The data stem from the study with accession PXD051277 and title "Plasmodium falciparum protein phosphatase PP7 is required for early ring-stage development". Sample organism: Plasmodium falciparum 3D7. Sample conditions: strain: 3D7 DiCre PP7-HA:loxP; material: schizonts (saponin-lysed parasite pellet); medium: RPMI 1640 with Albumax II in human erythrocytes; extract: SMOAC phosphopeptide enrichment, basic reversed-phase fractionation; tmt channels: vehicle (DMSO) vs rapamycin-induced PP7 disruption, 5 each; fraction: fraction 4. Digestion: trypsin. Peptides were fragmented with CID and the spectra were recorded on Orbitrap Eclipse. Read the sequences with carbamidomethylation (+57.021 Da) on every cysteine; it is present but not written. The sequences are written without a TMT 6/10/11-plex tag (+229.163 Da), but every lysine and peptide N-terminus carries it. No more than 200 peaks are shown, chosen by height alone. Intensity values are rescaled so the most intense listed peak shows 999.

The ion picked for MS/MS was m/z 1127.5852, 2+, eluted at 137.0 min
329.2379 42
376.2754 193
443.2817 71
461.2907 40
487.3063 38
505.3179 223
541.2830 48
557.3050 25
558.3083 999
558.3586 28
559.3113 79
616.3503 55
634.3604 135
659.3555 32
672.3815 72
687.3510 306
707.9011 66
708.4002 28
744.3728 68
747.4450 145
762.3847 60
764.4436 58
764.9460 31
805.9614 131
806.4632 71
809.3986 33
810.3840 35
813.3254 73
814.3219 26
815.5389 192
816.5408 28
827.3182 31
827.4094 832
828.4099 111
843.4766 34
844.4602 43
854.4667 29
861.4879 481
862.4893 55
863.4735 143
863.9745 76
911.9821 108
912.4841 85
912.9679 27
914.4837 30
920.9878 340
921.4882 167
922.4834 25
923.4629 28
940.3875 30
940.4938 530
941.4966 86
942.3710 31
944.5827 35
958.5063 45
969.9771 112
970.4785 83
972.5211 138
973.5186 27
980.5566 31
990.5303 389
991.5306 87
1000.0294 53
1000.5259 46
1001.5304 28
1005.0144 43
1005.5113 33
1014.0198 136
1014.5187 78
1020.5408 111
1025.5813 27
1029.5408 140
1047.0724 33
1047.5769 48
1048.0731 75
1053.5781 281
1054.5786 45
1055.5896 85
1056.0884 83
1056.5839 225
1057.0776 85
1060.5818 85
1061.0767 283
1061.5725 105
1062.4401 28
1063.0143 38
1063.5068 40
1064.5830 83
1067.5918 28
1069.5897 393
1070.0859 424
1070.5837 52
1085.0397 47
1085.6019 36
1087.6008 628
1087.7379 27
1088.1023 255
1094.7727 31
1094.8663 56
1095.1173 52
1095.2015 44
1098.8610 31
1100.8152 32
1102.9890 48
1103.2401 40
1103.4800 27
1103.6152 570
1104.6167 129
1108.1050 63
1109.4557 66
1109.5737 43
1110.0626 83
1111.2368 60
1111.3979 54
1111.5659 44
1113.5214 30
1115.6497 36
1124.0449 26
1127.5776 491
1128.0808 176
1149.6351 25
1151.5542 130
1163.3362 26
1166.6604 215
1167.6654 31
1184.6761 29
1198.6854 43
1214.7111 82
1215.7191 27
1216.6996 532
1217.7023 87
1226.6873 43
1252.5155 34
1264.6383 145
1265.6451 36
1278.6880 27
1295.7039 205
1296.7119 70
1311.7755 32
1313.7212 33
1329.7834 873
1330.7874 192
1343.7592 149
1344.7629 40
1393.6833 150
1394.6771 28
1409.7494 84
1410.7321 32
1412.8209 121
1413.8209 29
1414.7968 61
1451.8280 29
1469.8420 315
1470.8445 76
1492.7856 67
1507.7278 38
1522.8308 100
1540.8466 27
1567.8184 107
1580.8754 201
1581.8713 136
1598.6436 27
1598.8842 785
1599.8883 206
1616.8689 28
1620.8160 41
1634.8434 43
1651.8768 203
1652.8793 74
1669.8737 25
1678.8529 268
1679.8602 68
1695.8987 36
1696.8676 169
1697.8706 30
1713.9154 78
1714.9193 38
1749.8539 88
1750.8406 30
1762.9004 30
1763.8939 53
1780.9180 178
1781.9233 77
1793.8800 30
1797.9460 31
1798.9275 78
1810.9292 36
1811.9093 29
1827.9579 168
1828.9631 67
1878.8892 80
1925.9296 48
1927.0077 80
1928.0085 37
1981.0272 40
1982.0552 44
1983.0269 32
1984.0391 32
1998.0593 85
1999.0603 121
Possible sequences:
1) VNDEGT(+79.97)LLLENLEEK - 99%
Mods: phosphorylation on T6; Molecular formula: C89[13C]8H163N20[15N]2O36P; Calculated mass: 2253.1547 Da; Intensity explained: 60%; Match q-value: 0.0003; From protein: Polyadenylate-binding protein-interacting protein 1, putative (PF3D7_1107300, Q8IIS9); Position in protein: 2313-2327; Measured neutral mass: 2253.156 Da; Stretches of unproven order: none
Labelled peaks:
* 558.3083 = b3
* 1329.7834 = y9
* 827.4094 = b6-H3PO4
* 1598.8842 = y12-H3PO4
* 1103.6152 = y7
* 1216.6996 = y8
* 940.4938 = b7-H3PO4
* 1127.5776 = parent++
* 861.4879 = y5
* 990.5303 = y6
* 1469.8420 = y11-H3PO4
* 687.3510 = b4
* 1053.5781 = b8-H3PO4
* 1678.8529 = y12-H2O
* 505.3179 = y2
* 1166.6604 = b9-H3PO4
* 1599.8883 = y12-H3PO4 isotope
* 1295.7039 = b10-H3PO4
* 1651.8768 = b13-H3PO4
* 376.2754 = y1
* 1330.7874 = y9 isotope
* 1780.9180 = b14-H3PO4
* 1128.0808 = parent++ isotope
* 1696.8676 = y12
* 1827.9579 = y14-H3PO4
* 1393.6833 = b10
* 1264.6383 = b9
* 747.4450 = y4
* 972.5211 = y6-H2O
* 634.3604 = y3
* 1151.5542 = b8
* 1104.6167 = y7 isotope
* 1412.8209 = y10-H3PO4
* 828.4099 = b6-H3PO4 isotope
* 1567.8184 = y11
* 1522.8308 = b12-H3PO4
* 1749.8539 = b13
* 991.5306 = y6 isotope
* 1217.7023 = y8 isotope
* 941.4966 = b7-H3PO4 isotope
* 1409.7494 = b11-H3PO4
* 1878.8892 = b14
* 559.3113 = b3 isotope
* 1713.9154 = y13-H3PO4
* 1781.9233 = b14-H3PO4 isotope
* 1470.8445 = y11-H3PO4 isotope
* 1652.8793 = b13-H3PO4 isotope
* 443.2817 = b2
* 1296.7119 = b10-H3PO4 isotope
* 744.3728 = b5
* 1679.8602 = y12-H2O isotope
* 1492.7856 = y10-H2O
* 1828.9631 = y14-H3PO4 isotope
* 616.3503 = y3-H2O
* 862.4893 = y5 isotope
* 1925.9296 = y14
* 541.2830 = b3-NH3
* 1054.5786 = b8-H3PO4 isotope
* 1198.6854 = y8-H2O
* 844.4602 = y5-NH3
* 329.2379 = b1
* 1620.8160 = b12
* 1507.7278 = b11
* 487.3063 = y2-H2O
* 1714.9193 = y13-H3PO4 isotope
* 1265.6451 = b9 isotope
* 1085.6019 = y7-H2O
* 843.4766 = y5-H2O
* 659.3555 = a4
* 1311.7755 = y9-H2O
* 1167.6654 = b9-H3PO4 isotope
* 914.4837 = y14-H3PO4++
* 1697.8706 = y12 isotope
* 1793.8800 = y13-H2O
* 1413.8209 = y10-H3PO4 isotope
* 1394.6771 = b10 isotope
* 973.5186 = y6-H2O isotope